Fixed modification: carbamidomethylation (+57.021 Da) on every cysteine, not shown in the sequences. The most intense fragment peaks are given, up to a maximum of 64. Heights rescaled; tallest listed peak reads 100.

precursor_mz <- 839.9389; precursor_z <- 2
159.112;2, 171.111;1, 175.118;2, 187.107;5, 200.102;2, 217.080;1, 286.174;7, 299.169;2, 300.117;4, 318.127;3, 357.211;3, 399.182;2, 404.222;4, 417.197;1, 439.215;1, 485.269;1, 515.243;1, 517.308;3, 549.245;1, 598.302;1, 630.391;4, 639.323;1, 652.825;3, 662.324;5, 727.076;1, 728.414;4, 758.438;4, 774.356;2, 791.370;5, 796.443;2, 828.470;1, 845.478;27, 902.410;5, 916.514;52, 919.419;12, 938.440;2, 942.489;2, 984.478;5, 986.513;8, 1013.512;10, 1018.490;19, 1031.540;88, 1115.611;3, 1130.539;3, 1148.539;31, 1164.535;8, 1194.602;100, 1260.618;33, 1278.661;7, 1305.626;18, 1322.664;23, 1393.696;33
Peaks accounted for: y1 175.12, y3 404.22, y4 517.31, y5 630.39, y7 845.48, y8 916.51, y9 1031.54, y10 1194.60, y11 1322.66, y12 1393.70, b2 187.11, b3 286.17, b4 357.21, b5 485.27, y11-NH3 1305.63, y11-H2O 2+ 652.83, a2 159.11, VA internal 171.11, AQ internal 200.10, VAQ internal 299.17
Proposed sequence: SVVAQYN[Deamidated]ASQLLTQR
Probability: 99%
PTMs: deamidation on N7; Molecular formula: C72H119N21O25; Monoisotopic mass: 1677.8686 Da; Error: -3.2 ppm; Intensity explained: 67%; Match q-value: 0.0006; Observed mass: 1677.863 Da

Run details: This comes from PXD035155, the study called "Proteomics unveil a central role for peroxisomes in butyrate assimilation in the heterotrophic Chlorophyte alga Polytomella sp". Derived from Polytomella sp. SAG 198.80. Digestion of the proteins employed trypsin. Measured on Q Exactive HF.